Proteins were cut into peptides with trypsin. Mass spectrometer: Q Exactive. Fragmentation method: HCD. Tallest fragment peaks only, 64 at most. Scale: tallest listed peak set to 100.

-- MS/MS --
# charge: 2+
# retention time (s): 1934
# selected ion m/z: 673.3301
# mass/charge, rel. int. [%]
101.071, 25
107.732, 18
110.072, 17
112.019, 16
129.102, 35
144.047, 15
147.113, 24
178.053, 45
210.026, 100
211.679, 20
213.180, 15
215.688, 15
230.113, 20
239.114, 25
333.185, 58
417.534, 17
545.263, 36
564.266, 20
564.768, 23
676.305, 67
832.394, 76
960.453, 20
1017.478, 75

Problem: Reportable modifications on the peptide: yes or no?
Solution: No, nothing to report.

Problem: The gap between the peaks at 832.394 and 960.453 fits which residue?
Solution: Measured gap 128.059 versus residue mass 128.059: a match to glutamine (Q).

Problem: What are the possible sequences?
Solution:
#1 VTQGQGVMPDGTR [0.99]

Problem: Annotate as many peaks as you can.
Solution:
| m/z | ion |
|---|---|
| 101.071 | imm(Q) |
| 230.113 | internal TQ |
| 333.185 | y3 |
| 545.263 | y5 |
| 564.266 | y11-18^2+ |
| 564.768 | y11-18^2+ 13C |
| 676.305 | y6 |
| 832.394 | y8 |
| 960.453 | y9 |
| 1017.478 | y10 |

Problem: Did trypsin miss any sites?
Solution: Zero missed sites.

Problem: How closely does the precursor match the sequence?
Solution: The theoretical value, m/z 673.3301, yields a relative error of 0.0 ppm.

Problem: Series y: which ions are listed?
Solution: y3, y5, y6, y8, y9 and y10.

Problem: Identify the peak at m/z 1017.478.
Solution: The peak at m/z 1017.478 is assigned to y10, which represents the last 10 residues (GQGVMPDGTR), charge 1+.